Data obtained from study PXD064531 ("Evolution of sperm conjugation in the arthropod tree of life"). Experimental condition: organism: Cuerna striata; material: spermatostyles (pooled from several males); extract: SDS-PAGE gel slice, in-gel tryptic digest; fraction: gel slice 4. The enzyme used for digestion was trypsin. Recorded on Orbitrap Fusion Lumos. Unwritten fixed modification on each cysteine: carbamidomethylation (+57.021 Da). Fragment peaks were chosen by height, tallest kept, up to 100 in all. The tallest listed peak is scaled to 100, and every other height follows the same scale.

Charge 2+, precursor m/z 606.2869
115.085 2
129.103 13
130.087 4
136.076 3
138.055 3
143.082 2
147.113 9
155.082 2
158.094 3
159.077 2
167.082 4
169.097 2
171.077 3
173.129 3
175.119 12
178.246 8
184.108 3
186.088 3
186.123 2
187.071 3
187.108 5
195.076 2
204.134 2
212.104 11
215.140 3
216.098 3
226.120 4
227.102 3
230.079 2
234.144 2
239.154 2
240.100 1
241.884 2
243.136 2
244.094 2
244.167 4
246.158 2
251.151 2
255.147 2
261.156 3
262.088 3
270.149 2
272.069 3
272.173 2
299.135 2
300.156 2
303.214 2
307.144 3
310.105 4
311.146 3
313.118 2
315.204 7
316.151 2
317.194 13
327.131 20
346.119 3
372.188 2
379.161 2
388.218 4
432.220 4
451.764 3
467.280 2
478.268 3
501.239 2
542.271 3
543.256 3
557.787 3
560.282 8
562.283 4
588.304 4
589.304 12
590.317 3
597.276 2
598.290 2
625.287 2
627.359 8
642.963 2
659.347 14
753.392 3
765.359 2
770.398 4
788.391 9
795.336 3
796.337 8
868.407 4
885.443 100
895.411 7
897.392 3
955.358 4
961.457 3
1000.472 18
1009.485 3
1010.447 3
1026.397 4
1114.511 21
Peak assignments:
- y8, 885.443
- y10, 1114.511
- b3, 327.131
- y9, 1000.472
- y6, 659.347
- y3, 317.194
- y1, 175.119
- b2, 212.104
- y7, 788.391
- y5, 560.282
- b3-NH3, 310.105
- y4, 432.220
- y1-NH3, 158.094
- a2, 184.108
- internal PE, 227.102
- y5-NH3, 543.256
- y5-H2O, 542.271
- internal DA, 187.071
- internal QD-CO, 216.098
- precursor-H2O^2+, 597.276
- internal DA-CO, 159.077
- internal QD, 244.094
- b2-NH3, 195.076
- internal AA, 143.082
- y2, 246.158
- a3, 299.135
- internal ND, 230.079
Best hit: PNDPEVQDAAR
Confidence in the match: 0.99
Not ruled out: none found
Chemical formula: C49H78N16O20
Monoisotopic mass: 1210.5578 Da
Mass error: +1.2 ppm
Explained intensity: 53%
Observed mass: 1210.559 Da
Peptide ends: one end was not made by the enzyme